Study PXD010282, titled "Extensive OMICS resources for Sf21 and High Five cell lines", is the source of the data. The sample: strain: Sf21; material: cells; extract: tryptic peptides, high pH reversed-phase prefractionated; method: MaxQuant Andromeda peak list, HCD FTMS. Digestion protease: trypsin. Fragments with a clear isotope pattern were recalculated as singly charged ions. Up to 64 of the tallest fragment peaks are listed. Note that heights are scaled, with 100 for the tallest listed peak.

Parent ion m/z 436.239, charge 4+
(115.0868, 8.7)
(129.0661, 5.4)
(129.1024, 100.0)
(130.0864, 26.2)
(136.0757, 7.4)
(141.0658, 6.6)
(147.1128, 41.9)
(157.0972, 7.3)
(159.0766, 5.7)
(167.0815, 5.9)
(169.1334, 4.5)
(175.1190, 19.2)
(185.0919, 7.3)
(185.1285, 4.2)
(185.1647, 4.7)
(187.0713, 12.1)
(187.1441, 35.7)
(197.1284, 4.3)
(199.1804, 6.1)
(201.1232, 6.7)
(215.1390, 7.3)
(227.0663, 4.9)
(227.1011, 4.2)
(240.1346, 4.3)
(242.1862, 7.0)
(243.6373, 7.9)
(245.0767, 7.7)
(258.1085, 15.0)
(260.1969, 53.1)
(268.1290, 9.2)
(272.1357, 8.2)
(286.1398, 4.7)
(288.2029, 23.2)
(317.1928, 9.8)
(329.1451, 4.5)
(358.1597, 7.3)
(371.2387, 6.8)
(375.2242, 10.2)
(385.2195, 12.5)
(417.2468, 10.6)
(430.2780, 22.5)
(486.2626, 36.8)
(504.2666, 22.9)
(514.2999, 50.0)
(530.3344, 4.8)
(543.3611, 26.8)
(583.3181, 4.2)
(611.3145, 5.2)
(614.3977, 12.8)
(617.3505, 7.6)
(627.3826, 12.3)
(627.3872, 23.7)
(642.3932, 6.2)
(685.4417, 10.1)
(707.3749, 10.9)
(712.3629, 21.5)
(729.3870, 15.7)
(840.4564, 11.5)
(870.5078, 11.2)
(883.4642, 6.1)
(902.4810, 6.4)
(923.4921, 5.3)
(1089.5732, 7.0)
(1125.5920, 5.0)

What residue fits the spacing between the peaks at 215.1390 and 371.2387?
Between the peaks lies a gap of 156.0997, matching arginine (R), for which the residue mass is 156.1011.

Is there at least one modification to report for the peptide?
No modifications to list.

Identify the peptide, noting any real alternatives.
TIRDPEKPSTLEDLK
Match confidence: near certain, 99%
Runners-up: none

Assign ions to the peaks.
  129.1024 y1-H2O
  260.1969 y2
  147.1128 y1
  486.2626 b4
  187.1441 a2
  130.0864 y1-NH3
  504.2666 y4
  712.3629 b6
  385.2195 internal IRD
  840.4564 b7
  375.2242 y3
  268.1290 internal PST-H2O
  243.6373 b4²⁺
  617.3505 y5
  215.1390 b2
  358.1597 internal LED
  242.1862 y2-H2O
  371.2387 b3
  902.4810 y8
  1125.5920 b10
  286.1398 internal PST
  197.1284 b2-H2O
  583.3181 b5

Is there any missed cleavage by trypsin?
missed=1; after R3.

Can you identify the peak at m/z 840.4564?
The peak at m/z 840.4564 is the ion b7, which here means the first 7 residues (TIRDPEK), charge 1+.

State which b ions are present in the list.
b2, b3, b4, b5, b6, b7 and b10.